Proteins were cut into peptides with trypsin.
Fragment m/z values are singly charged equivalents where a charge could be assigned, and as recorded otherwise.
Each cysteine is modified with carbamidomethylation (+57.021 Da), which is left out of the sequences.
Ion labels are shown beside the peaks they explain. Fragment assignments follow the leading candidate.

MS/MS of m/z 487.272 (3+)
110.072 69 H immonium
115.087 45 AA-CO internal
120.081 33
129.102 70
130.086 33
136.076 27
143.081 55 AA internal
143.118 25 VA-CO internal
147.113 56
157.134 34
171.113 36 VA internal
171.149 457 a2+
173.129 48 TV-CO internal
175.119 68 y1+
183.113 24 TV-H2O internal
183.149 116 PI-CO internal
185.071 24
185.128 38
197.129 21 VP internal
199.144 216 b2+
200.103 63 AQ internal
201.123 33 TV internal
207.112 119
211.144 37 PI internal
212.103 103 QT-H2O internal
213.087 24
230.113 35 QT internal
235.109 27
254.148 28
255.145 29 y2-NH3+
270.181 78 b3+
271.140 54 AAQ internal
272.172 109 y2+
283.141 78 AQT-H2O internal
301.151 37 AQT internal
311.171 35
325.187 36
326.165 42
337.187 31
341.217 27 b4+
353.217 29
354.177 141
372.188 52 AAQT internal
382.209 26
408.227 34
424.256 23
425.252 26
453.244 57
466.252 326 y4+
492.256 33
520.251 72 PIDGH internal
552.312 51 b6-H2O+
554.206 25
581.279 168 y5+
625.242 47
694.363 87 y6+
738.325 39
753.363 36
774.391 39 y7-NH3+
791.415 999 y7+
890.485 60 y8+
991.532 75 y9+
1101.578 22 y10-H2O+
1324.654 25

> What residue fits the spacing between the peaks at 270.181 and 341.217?
For a gap of 71.036, the match is alanine (A), with residue mass 71.037.

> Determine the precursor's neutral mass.
1458.794 Da, the result of (m/z minus 1.00728) times 3.

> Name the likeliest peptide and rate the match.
{"VVAAQTVPIDGHPR": "near certain, 99%"}

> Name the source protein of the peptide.
SFRICE_000616 (SFRICE_000616, A0A2H1V134, Spodoptera frugiperda), residues 367 to 380; number of other genes with the same peptide: 1.

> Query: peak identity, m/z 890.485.
At m/z 890.485 the ion is y8+, which denotes the last 8 residues (VPIDGHPR), charge 1+.

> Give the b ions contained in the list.
b2, b3 and b4.

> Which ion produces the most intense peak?
mz=791.415; ion=y7+; description=the last 7 residues (PIDGHPR), charge 1+